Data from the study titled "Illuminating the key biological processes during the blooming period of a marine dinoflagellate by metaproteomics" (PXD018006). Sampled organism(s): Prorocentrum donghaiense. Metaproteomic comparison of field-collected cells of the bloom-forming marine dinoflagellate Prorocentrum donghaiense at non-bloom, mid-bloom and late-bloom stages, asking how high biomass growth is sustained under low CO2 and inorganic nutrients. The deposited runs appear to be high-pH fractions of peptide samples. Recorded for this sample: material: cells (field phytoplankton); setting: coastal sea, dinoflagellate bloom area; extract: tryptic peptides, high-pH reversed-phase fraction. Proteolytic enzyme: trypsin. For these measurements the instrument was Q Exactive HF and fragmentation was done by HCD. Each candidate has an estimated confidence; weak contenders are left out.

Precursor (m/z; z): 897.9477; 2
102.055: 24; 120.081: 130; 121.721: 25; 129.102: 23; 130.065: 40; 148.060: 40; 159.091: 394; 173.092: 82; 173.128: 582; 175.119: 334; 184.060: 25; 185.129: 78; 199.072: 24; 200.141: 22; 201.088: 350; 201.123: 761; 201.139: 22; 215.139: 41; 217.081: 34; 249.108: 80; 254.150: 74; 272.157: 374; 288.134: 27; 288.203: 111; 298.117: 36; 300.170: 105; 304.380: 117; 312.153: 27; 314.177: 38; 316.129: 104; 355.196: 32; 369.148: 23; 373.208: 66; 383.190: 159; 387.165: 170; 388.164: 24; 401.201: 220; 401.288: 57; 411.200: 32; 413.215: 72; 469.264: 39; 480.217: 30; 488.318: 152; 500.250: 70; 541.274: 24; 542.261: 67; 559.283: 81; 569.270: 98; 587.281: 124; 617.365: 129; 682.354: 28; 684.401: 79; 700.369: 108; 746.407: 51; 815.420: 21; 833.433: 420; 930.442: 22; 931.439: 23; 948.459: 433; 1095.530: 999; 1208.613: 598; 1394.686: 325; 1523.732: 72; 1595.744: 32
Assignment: none found
Precursor neutral mass: 1793.881 Da